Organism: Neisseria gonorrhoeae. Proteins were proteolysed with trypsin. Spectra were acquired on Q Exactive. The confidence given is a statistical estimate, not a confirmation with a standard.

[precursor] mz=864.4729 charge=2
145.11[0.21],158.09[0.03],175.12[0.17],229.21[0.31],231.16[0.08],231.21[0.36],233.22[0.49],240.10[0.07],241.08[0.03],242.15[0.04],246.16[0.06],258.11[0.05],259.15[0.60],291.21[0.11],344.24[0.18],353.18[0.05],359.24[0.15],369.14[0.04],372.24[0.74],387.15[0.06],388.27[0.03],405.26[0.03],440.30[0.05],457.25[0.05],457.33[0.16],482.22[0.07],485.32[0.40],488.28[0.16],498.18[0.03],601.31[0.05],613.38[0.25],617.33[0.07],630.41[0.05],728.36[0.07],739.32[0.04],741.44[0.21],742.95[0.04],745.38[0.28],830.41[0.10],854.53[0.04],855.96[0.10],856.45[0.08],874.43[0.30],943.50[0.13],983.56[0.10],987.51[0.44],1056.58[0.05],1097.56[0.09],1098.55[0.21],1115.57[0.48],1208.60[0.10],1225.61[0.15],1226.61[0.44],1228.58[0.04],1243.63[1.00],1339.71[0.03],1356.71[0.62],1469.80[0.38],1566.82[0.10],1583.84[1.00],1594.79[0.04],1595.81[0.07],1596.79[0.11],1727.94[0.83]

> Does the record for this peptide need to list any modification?
Yes, it is modified: an iTRAQ 4-plex tag on the N-terminus.

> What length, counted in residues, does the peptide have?
It has 13 residues.

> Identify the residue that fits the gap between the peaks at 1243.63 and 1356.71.
They sit 113.08 apart, and that matches leucine or isoleucine (L/I) (residue mass 113.08).

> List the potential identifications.
(+144.10)-NLIQQLEQEEIAR
Assignment confidence: 0.99
Other possibilities: none in contention

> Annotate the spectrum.
175.12 → y1
246.16 → y2
359.24 → y3
488.28 → y4
617.33 → y5
745.38 → y6
874.43 → y7
987.51 → y8
1115.57 → y9
1243.63 → y10
1356.71 → y11
1469.80 → y12
259.15 → b1
372.24 → b2
485.32 → b3
613.38 → b4
741.44 → b5
854.53 → b6
983.56 → b7
158.09 → y1-NH3
728.36 → y6-NH3
1097.56 → y9-H2O
1098.55 → y9-NH3
1225.61 → y10-H2O
1226.61 → y10-NH3
231.16 → a1
344.24 → a2
457.33 → a3
855.96 → precursor-NH3++
1727.94 → precursor
240.10 → internal EQ-H2O
242.15 → internal IQ
258.11 → internal EQ
369.14 → internal EQE-H2O
387.15 → internal EQE
145.11 → whole tag

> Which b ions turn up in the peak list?
b1, b2, b3, b4, b5, b6 and b7.

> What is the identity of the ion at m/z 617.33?
mz=617.33; ion=y5; description=the last 5 residues (EEIAR), charge 1+

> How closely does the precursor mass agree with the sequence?
The calculated m/z comes out at 864.4741, for an error of -1.3 ppm.